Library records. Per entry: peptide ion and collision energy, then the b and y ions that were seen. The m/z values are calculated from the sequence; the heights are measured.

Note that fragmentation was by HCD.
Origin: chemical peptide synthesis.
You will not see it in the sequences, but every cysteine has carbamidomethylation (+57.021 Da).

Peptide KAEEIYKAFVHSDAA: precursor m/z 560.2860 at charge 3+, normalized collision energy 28
161.092 36 y2
363.151 14 y4
467.256 29 b8^2
473.243 21 y9^2
500.210 50 y5
540.790 7 b9^2
554.775 14 y10^2
571.309 50 b5
590.324 7 b10^2
599.278 21 y6
611.317 7 y11^2
658.854 50 b11^2
675.838 7 y12^2
702.370 14 b12^2
734.372 64 b6
740.359 29 y13^2
746.347 43 y7
759.883 43 b13^2
775.878 100 y14^2
795.402 36 b14^2
817.384 71 y8
862.467 14 b7
945.479 21 y9
1108.542 7 y10

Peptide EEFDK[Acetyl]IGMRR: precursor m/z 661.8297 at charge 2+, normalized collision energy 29
175.119 18 y1
259.092 7 b2
401.739 100 y6^2
459.253 7 y7^2
519.282 5 y4
532.787 32 y8^2
597.308 21 y9^2
691.293 4 b5
802.472 2 y6
1148.541 9 b9

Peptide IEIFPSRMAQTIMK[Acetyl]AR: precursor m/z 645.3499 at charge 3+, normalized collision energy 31
175.119 5 y1
243.134 55 b2
356.218 12 b3
547.302 10 y4
660.386 4 y5
667.855 2 y11^2
716.382 100 y12^2
761.434 7 y6
789.916 64 y13^2
843.472 7 b7
846.458 83 y14^2
889.492 2 y7
910.979 24 y15^2
960.530 1 y8
1091.570 2 y9

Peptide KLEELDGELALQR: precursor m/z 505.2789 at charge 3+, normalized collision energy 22
175.119 5 y1
208.634 5 y3^2
242.186 2 b2
244.153 12 y4^2
300.695 27 y5^2
303.178 22 y2
364.695 3 b6^2
371.229 4 b3
393.206 2 b7^2
393.727 2 y7^2
416.262 70 y3
457.727 13 b8^2
487.299 100 y4
500.271 11 b4
514.269 13 b9^2
549.787 9 b10^2
600.383 37 y5
606.330 1 b11^2
613.356 10 b5
728.383 13 b6
785.404 13 b7
901.474 1 y8
914.447 71 b8
1027.531 14 b9
1098.568 6 b10

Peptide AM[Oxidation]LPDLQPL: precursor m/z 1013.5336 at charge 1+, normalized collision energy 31
132.102 24 y1
219.080 91 b2
229.155 39 y2
332.164 88 b3
544.244 58 b5
657.328 100 b6
682.377 61 y6
785.386 79 b7
795.461 24 y7

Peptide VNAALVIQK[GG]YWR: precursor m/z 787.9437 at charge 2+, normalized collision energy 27
175.119 18 y1
214.119 23 b2
285.156 38 b3
356.193 24 b4
361.198 20 y2
469.277 43 b5
524.262 19 y3
568.345 27 b6
645.870 9 y9^2
738.410 6 y11^2
766.399 23 y4
894.458 58 y5
1007.542 100 y6
1106.611 86 y7
1219.695 47 y8
1290.732 17 y9
1361.769 11 y10

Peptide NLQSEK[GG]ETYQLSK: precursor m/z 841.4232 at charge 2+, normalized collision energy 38
147.113 60 y1
228.134 59 b2
234.145 100 y2
347.229 61 y3
356.193 34 b3
475.287 42 y4
638.351 60 y5
739.398 56 y6
868.441 38 y7
1110.579 51 y8
1239.622 28 y9
1326.654 36 y10